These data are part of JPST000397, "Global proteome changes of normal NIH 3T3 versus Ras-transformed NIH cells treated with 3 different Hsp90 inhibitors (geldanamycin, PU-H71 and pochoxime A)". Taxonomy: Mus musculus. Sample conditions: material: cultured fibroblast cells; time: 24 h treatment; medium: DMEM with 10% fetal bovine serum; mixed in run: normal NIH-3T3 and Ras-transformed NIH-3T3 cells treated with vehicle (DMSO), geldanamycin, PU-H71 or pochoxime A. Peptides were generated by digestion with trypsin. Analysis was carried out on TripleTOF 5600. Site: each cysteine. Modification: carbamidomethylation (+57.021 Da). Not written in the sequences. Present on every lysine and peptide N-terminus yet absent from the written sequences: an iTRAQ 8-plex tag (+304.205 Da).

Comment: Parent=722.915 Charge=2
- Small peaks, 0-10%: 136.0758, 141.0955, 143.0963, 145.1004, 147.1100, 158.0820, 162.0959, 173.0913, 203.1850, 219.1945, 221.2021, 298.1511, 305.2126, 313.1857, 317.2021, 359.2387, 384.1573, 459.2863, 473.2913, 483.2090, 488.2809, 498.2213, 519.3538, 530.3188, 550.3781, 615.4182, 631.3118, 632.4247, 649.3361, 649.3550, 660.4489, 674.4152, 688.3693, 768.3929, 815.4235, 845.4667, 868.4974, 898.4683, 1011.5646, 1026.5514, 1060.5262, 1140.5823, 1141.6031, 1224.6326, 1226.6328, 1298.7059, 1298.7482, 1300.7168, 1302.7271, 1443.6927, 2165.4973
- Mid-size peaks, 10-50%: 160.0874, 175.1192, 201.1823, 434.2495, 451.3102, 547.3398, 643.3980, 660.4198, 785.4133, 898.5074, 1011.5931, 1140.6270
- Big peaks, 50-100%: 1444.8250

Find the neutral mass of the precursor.
With 1.00728 as the proton mass, (m/z − 1.00728) × 2 = 1443.815 Da.

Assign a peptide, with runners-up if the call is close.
{"ELIPAEEALR": "99%"}

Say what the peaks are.
y1: 175.12
intact tag: 305.21
y3: 359.24
b1: 434.25
y4: 488.28
internal PAEEA: 498.22
a2: 519.35
b2: 547.34
a3: 632.42
b3: 660.42
y6: 688.37
y7-NH3: 768.39
y7: 785.41
y8: 898.51
y9: 1011.59
precursor: 1444.83

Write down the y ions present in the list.
y1, y3, y4, y6, y7, y8 and y9.

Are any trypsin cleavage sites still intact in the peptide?
No missed cleavages.

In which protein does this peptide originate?
Plectin (Plec, Q9QXS1), residues 3933 to 3942.